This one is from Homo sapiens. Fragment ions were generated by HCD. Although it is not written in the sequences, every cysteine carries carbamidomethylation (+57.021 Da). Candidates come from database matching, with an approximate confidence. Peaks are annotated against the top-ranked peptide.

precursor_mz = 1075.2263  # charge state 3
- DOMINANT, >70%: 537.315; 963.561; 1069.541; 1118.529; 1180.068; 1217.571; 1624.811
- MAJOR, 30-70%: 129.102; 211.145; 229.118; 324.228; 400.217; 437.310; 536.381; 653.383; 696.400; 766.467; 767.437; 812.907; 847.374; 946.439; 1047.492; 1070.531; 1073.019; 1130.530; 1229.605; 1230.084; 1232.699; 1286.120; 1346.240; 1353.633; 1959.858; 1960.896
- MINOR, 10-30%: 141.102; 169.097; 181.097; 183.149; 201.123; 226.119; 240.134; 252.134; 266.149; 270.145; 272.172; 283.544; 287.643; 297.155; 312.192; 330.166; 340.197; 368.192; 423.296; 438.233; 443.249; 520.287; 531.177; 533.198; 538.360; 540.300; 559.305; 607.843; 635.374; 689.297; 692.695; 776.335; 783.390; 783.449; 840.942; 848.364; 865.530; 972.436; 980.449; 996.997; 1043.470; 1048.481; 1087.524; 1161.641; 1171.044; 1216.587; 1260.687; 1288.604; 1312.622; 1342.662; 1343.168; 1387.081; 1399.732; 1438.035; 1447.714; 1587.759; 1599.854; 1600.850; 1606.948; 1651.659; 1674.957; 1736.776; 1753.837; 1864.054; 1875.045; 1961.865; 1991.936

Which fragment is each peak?
533.198 y4; 689.297 y5; 776.335 y6; 847.374 y7; 946.439 y8; 1047.492 y9; 1118.529 y10; 1217.571 y11; 980.449 y19^2; 1073.019 y21^2; 1130.530 y22^2; 1180.068 y23^2; 1229.605 y24^2; 1286.120 y25^2; 1342.662 y26^2; 229.118 b2; 330.166 b3; 540.300 b5; 653.383 b6; 766.467 b7; 865.530 b8; 1346.240 b27^2; 1171.044 y23-H2O^2; 635.374 b6-H2O; 201.123 a2; 1069.541 precursor-NH3^3; 312.192 internal-TPL; 324.228 internal-PLL; 400.217 internal-VN(deam)GK; 437.310 internal-PLLL; 536.381 internal-PLLLV; 1343.168 y26^2 13C

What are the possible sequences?
VETPLLLVVN(deam)GKPQGSSSQAVATVASRPQCE (good, 95%)

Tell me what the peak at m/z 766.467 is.
Ion: b7. m/z: 766.467. Corresponds to the first 7 residues (VETPLLL), charge 1+.

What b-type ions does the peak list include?
b2, b3, b5, b6, b7, b8 and b27.

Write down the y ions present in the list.
y4, y5, y6, y7, y8, y9, y10, y11, y19, y21, y22, y23, y24, y25 and y26.

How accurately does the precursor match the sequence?
With a calculated m/z of 1075.2258, the error comes to +0.5 ppm.